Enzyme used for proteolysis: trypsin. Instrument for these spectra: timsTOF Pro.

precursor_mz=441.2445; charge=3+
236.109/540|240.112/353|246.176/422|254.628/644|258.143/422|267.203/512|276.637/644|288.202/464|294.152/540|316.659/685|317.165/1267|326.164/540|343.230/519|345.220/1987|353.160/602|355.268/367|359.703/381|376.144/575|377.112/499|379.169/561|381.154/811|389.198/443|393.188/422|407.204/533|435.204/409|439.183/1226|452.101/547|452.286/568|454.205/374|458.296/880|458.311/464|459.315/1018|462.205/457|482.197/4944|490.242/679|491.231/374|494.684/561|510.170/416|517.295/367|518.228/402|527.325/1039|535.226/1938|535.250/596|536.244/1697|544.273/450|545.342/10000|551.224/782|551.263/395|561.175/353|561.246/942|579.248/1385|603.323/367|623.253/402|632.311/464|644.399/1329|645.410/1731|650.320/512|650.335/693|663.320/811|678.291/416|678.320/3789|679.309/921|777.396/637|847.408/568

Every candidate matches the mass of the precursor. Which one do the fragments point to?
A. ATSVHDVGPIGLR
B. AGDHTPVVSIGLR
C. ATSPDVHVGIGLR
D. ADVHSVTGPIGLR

B. How many b and y ions does each candidate match? 3 for A, 11 for B, 3 for C and 3 for D.

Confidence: secure
Peak identities: {"258.143": "int. SIG", "288.202": "y2", "345.220": "y3", "381.154": "b4", "389.198": "b8^2", "454.205": "a5", "458.311": "y4", "482.197": "b5", "527.325": "y5-18", "545.342": "y5", "561.246": "b6-18", "579.248": "b6", "644.399": "y6", "650.320": "a7", "678.320": "b7", "777.396": "b8"}